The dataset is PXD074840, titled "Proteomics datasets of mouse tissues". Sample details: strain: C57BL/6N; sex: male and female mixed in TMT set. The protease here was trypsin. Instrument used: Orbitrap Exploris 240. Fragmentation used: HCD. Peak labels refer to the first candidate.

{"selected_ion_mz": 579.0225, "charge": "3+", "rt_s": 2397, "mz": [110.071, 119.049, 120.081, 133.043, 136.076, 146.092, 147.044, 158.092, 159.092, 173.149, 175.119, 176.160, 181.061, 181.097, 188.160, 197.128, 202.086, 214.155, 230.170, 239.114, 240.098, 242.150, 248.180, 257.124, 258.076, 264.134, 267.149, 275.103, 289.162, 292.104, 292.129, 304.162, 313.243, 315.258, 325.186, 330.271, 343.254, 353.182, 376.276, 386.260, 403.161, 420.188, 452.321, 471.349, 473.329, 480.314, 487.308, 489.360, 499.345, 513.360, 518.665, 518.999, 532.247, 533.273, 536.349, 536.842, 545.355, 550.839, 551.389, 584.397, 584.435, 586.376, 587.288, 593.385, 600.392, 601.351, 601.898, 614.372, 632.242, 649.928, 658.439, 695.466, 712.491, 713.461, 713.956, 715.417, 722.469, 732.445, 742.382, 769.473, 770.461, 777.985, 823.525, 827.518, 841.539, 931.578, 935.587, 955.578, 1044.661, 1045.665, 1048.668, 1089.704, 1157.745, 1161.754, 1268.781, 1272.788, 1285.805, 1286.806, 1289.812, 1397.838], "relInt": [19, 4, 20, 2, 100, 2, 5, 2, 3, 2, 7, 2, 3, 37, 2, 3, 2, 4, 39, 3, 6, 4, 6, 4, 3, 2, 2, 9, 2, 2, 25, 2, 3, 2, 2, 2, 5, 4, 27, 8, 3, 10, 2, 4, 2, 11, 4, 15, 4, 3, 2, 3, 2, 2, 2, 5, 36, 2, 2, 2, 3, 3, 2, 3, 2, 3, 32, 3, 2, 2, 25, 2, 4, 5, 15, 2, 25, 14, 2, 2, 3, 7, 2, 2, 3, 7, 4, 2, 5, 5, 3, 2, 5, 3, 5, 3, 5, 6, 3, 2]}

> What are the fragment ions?
ion	m/z
y1 +K(tmt)	376.28
y2 +L	489.36
y4 +EN	732.45
y5 +K(tmt)	1089.70
y5++	545.36
y6++ +I	601.90
y7++ +L	658.44
y8++ +Q	722.47
b2 +YQ	292.13
b3 +Q	420.19
b4 +L	533.27
y2-H2O	471.35
y3-NH3	586.38
y4-NH3	715.42
y5-H2O++	536.35
y5-NH3++	536.84
y6-NH3++	593.39
y7-NH3++	649.93
y8-H2O++	713.46
y8-NH3++	713.96
y9-NH3++	777.99
b2-NH3	275.10
b3-NH3	403.16
a2	264.13
internal QL-CO	214.16
internal QL	242.15
internal QQ	257.12
internal K(tmt)E	487.31
internal LIK(tmt)	584.44
internal IK(tmt)E	600.39
internal K(tmt)EN	601.35
internal QLIK(tmt)	712.49
immonium Y	136.08
tag ion	230.17

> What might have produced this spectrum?
YQQLIK(tmt)ENLK(tmt)
Reliability: high
Lower-ranked matches: none in contention

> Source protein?
Methylmalonate-semialdehyde/malonate-semialdehyde dehydrogenase [acylating], mitochondrial (Aldh6a1, Q9EQ20), residues 108 to 117.

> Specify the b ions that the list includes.
b2, b3 and b4.

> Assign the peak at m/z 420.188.
m/z 420.188 is identified as b3, representing the first 3 residues (YQQ), charge 1+.

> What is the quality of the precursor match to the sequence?
The calculated m/z is 579.0221, so the error is +0.6 ppm.